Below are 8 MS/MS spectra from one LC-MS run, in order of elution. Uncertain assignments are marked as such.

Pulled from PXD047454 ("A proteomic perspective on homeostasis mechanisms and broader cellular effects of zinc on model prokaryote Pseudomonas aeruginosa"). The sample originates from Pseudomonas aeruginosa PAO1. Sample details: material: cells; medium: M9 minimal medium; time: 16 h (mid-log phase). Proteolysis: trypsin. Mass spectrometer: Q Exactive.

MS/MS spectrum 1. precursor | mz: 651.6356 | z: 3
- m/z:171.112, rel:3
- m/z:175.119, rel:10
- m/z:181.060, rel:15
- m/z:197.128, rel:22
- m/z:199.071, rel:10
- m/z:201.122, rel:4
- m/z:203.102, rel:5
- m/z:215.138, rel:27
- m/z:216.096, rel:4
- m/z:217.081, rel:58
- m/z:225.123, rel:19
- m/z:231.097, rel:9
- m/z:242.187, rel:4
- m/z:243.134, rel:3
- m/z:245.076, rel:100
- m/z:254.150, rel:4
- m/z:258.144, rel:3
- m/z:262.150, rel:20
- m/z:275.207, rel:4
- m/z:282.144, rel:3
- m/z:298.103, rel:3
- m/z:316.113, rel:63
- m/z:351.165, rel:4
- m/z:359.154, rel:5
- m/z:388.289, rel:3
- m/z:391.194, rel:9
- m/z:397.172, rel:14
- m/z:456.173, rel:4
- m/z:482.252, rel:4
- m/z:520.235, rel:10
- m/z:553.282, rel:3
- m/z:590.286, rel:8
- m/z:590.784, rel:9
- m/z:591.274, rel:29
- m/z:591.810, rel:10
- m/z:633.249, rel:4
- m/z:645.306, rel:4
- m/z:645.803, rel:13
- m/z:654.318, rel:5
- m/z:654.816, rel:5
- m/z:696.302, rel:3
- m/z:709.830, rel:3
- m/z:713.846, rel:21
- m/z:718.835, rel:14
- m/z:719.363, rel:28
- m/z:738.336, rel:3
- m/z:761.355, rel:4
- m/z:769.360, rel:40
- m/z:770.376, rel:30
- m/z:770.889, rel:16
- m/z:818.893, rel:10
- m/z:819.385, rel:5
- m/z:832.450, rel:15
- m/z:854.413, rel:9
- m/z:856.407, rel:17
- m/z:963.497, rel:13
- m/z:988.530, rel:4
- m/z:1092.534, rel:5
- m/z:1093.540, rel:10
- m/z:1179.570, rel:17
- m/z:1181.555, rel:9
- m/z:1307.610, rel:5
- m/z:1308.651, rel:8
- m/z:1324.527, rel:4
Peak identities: {"internal-AV": 171.112, "y1": 175.119, "internal-VT": 201.122, "internal-TE-CO": 203.102, "internal-QS": 216.096, "a2": 217.081, "internal-TE": 231.097, "internal-LK": 242.187, "b2": 245.076, "y2": 262.150, "b3-H2O": 298.103, "b3": 316.113, "internal-TEQ": 359.154, "y3": 391.194, "b4-H2O": 397.172, "y8++": 482.252, "y4": 520.235, "y10++": 590.286, "y10++ iso1": 590.784, "y5": 591.274, "y11-NH3++": 645.803, "y11++": 654.318, "y11++ iso1": 654.816, "y12-H2O++": 709.830, "y12++": 718.835, "y6": 719.363, "y13++": 769.360, "y14++": 818.893, "y7": 832.450, "y15++": 854.413, "y8": 963.497, "y9": 1092.534, "y9 iso1": 1093.540, "y10": 1179.570, "y11": 1307.610}
Match: DEAVTEQSEMLKAEESR selected as M+1
ID confidence: 99%
Modified residues: none
Protein: Small ribosomal subunit protein bS6 (rpsF, Q9HUM9)
Species: Pseudomonas aeruginosa
Order taken from the database: D1-E2

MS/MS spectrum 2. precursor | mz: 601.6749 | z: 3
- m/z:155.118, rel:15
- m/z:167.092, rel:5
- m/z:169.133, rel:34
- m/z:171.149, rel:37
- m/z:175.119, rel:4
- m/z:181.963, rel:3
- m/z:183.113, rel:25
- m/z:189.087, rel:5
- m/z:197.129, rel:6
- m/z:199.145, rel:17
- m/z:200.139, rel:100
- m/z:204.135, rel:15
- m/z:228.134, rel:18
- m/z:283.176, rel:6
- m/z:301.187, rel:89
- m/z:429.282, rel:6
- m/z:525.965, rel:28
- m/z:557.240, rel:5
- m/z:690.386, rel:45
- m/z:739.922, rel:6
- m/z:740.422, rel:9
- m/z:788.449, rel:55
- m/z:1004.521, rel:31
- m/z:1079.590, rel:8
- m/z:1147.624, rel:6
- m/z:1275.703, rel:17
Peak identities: {"internal-PV-CO": 169.133, "internal-ST": 189.087, "internal-PV": 197.129, "a2": 200.139, "y2": 204.135, "b2": 228.134, "y3-H2O": 283.176, "y3": 301.187, "y4": 429.282, "y15+++": 525.965, "y13++": 690.386, "y14++": 739.922, "y14++ iso1": 740.422, "y15++": 788.449}
Match: NIPVGSTVH[Carbamidomethyl]GIELKPGK
ID confidence: 30%

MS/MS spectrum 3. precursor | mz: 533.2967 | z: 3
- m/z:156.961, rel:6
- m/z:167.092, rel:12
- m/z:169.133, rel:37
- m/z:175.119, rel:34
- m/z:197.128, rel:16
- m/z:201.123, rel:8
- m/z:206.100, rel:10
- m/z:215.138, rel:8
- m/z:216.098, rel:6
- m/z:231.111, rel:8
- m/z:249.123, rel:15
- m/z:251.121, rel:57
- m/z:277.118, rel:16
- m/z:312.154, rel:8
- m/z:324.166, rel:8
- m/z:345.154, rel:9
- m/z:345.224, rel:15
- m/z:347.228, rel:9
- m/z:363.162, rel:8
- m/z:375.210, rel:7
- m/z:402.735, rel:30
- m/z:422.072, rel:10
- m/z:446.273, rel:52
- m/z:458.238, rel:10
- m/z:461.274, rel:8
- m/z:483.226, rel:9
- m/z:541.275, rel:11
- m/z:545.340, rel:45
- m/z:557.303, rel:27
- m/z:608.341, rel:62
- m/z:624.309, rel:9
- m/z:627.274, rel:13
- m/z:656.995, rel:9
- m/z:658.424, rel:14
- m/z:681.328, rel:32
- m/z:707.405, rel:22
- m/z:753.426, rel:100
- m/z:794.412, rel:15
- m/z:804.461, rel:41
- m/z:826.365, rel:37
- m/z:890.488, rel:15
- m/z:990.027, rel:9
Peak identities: {"b3": 216.098, "y3": 347.228, "y7++": 402.735, "internal-PVFN": 458.238, "y4": 461.274, "y5": 608.341, "b6": 624.309, "b7": 681.328, "y6": 707.405, "b8": 794.412, "y7": 804.461}
Match: GGTTH[Carbamidomethyl]LGLPVFNTVK
ID confidence: 65%

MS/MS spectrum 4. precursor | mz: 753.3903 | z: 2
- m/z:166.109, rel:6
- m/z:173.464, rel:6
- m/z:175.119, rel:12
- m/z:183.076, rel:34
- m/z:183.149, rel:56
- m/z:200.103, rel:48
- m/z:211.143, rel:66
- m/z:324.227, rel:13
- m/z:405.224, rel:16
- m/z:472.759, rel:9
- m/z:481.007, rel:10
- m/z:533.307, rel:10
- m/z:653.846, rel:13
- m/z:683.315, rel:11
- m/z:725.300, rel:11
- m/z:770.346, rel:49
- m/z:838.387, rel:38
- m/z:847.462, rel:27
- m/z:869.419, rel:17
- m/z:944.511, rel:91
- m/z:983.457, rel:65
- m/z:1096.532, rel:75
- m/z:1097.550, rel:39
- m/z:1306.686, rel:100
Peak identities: {"y1": 175.119, "b2-NH3": 183.076, "internal-PL-CO": 183.149, "b2": 200.103, "internal-PL": 211.143, "internal-PLL": 324.227, "y3": 405.224, "y11++": 653.846, "y5": 683.315, "y6": 770.346, "y7": 869.419, "y8": 983.457, "y9": 1096.532, "y11": 1306.686}
Match: AQPLLNVSYDVMR
ID confidence: 99%
Modified residues: none
Protein: Thiosulfate-binding protein (cysP, Q9I3L9)
Species: Pseudomonas aeruginosa
Order taken from the database: A1-Q2, P3-L4, Y9-D10, V11-M12

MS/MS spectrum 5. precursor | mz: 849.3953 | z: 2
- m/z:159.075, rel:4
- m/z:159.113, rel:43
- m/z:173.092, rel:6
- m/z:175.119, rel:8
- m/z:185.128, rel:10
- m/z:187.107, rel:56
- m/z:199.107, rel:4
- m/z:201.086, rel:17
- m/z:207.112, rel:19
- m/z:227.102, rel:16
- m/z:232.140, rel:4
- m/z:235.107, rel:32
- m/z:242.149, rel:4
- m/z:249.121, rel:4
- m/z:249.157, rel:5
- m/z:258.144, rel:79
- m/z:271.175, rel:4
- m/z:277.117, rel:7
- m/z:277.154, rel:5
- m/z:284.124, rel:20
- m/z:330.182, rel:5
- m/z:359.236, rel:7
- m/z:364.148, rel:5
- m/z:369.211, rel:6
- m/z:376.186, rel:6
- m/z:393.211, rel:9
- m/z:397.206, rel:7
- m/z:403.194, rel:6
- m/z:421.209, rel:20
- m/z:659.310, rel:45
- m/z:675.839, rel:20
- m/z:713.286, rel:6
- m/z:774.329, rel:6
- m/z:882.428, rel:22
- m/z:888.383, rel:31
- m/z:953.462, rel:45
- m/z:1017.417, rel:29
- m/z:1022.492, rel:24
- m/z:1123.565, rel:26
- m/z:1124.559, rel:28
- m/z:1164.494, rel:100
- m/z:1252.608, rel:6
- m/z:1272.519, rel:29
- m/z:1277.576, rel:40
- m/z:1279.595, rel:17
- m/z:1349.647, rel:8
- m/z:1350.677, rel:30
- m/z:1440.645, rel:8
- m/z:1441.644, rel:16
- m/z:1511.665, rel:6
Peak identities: {"internal-TG": 159.075, "a2": 159.113, "y1": 175.119, "b2": 187.107, "internal-AY-CO": 207.112, "y2": 232.140, "internal-AY": 235.107, "internal-FE-CO": 249.121, "internal-YI-CO": 249.157, "b3": 258.144, "internal-FE": 277.117, "internal-YI": 277.154, "a4": 393.211, "b4-H2O": 403.194, "b4": 421.209, "y5": 659.310, "y6": 774.329, "y7": 888.383, "y8": 1017.417, "y9": 1164.494, "y10": 1277.576, "y11": 1440.645, "y12": 1511.665}
Match: SVAYIFENDYYTGR
ID confidence: 99%
Modified residues: none
Order taken from the database: S1-V2, Y10-T12

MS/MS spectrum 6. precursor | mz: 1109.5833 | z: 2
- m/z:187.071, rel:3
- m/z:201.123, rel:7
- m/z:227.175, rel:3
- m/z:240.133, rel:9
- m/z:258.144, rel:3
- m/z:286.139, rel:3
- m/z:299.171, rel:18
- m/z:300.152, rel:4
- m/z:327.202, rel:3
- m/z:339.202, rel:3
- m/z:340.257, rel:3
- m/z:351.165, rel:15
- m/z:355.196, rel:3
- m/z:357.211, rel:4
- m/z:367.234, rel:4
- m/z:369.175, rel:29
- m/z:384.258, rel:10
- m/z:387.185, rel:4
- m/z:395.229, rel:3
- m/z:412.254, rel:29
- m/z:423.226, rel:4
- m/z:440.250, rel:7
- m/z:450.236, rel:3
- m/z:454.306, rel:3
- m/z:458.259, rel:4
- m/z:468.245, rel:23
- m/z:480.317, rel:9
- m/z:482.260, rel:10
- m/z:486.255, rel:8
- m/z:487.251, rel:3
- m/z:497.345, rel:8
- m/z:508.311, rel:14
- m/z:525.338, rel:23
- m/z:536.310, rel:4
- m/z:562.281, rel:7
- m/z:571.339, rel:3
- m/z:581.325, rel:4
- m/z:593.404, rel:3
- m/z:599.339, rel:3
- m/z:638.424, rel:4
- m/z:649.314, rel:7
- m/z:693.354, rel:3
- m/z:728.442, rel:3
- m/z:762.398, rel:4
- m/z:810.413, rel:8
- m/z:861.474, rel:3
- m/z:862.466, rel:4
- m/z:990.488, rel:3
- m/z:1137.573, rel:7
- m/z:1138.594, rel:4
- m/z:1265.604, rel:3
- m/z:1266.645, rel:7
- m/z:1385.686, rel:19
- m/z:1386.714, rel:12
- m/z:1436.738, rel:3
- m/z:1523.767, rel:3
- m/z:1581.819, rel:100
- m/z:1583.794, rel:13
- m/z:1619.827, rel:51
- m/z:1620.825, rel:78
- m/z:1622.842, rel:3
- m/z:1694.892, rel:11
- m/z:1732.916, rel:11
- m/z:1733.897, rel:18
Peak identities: {"b2": 187.071, "y2-NH3": 201.123, "a3": 258.144, "b3": 286.139, "internal-GLQ": 299.171, "internal-LPSG": 355.196, "internal-GVTV": 357.211, "b4-H2O": 369.175, "b4": 387.185, "a5": 458.259, "b5-H2O": 468.245, "b5": 486.255, "y6": 562.281, "b6-H2O": 581.325, "b6": 599.339, "y7": 649.314, "y8": 762.398, "y16++": 810.413, "y9": 861.474, "y11": 1137.573, "y16": 1619.827, "y16 iso1": 1620.825, "y17": 1732.916}
Match: EGVTVLPSGLQFEVLSTGEGAK
ID confidence: 90%
Modified residues: none
Protein: Peptidyl-prolyl cis-trans isomerase (fklB, Q9HVL2)
Species: Pseudomonas aeruginosa
Order taken from the database: E1-G2, P7-Q11, F12-E13, T17-K22

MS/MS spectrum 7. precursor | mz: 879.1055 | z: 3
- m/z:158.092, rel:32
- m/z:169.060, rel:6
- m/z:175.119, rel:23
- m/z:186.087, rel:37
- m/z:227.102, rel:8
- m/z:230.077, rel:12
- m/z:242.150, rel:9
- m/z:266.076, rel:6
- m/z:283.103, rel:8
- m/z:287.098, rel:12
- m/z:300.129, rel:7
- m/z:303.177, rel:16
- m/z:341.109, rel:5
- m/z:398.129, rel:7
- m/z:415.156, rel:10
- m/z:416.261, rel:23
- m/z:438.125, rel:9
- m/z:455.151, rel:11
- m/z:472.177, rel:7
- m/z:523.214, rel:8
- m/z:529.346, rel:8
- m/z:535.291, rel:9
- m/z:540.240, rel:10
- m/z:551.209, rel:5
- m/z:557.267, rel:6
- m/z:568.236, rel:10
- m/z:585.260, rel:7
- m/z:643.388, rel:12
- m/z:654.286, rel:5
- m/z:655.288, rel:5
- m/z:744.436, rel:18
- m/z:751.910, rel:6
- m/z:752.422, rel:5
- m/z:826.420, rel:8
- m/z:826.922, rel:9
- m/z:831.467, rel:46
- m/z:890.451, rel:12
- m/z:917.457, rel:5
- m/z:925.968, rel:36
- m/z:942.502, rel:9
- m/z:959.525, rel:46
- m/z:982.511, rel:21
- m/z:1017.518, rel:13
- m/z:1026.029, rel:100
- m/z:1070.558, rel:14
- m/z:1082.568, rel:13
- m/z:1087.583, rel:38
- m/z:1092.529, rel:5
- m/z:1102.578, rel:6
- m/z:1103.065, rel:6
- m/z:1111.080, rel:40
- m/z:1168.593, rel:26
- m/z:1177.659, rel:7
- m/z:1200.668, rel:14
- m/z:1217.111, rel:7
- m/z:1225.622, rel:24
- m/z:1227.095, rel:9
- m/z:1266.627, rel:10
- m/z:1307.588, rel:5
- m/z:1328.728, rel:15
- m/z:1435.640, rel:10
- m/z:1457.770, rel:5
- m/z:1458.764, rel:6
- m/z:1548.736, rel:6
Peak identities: {"a2": 158.092, "b2-NH3": 169.060, "y1": 175.119, "b2": 186.087, "internal-ND": 230.077, "internal-LQ": 242.150, "b3-NH3": 283.103, "internal-NDG": 287.098, "b3": 300.129, "y2": 303.177, "b4-NH3": 398.129, "b4": 415.156, "y3": 416.261, "b5-NH3": 455.151, "b5": 472.177, "y4": 529.346, "y9-H2O++": 535.291, "a6": 557.267, "b6-NH3": 568.236, "b6": 585.260, "y5": 643.388, "b7-H2O": 654.286, "y6": 744.436, "y15++": 826.420, "y15++ iso1": 826.922, "y7": 831.467, "y16++": 890.451, "y17-NH3++": 917.457, "y17++": 925.968, "y8-NH3": 942.502, "y8": 959.525, "y18++": 982.511, "y19-NH3++": 1017.518, "y19++": 1026.029, "y9-NH3": 1070.558, "y20++": 1082.568, "y9": 1087.583, "y21++": 1111.080, "y22++": 1168.593, "y10": 1200.668, "y23-NH3++": 1217.111, "y23++": 1225.622, "b13": 1307.588, "y12": 1328.728, "b15": 1435.640, "b16": 1548.736}
Match: NANDGISLAQTAEGALQQSTNILQR plus a sodium ion in place of a proton (+21.982 Da), site not determined
ID confidence: 90%
Protein: B-type flagellin (fliC, P72151)
Species: Pseudomonas aeruginosa

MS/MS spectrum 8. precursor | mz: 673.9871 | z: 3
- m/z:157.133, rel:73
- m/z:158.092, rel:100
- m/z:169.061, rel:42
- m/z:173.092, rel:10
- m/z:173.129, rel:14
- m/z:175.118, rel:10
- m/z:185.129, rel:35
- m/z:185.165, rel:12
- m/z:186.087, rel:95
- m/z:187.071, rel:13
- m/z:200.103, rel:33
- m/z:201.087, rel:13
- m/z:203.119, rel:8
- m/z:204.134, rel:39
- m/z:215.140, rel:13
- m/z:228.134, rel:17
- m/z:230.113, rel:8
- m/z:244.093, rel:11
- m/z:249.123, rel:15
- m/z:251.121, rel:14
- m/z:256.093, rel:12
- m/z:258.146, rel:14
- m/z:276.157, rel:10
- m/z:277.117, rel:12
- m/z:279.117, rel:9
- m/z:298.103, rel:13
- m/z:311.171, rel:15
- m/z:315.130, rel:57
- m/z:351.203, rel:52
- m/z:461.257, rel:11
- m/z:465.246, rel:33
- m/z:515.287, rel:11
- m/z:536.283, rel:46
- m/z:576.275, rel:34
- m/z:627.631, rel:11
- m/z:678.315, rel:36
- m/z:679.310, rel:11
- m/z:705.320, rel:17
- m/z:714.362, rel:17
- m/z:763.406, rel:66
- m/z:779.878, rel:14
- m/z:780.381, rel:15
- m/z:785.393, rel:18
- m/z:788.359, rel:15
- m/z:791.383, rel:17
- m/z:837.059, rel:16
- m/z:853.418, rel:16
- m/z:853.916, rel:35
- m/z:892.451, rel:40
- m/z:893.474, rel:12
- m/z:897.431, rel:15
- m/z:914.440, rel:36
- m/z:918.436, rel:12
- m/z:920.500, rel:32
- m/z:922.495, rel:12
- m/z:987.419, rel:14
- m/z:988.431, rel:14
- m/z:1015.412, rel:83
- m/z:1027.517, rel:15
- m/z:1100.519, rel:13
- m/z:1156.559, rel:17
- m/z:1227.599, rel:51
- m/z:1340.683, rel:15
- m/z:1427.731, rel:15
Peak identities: {"internal-LA-CO": 157.133, "a2": 158.092, "b2-NH3": 169.061, "internal-AE-CO": 173.092, "internal-LA": 185.129, "b2": 186.087, "internal-AE": 201.087, "y2": 204.134, "internal-GGI": 228.134, "internal-EF-CO": 249.123, "internal-FM-CO": 251.121, "internal-EF": 277.117, "internal-FM": 279.117, "b3-NH3": 298.103, "b3": 315.130, "y3": 351.203, "y4": 465.246, "y5": 536.283, "y14++": 714.362, "y8": 763.406, "y15++": 779.878, "y15++ iso1": 780.381, "y16++": 853.418, "y9": 914.440, "y10": 1027.517, "y11": 1156.559, "y12": 1227.599, "y13": 1340.683}
Match: NAEFMSLAEIEGGIANFGK with a sodium ion in place of a proton (+21.982 Da); the site is not settled
ID confidence: 90%
Protein: Dihydrolipoyllysine-residue succinyltransferase component of 2-oxoglutarate dehydrogenase complex (sucB, Q9I3D2)
Species: Pseudomonas aeruginosa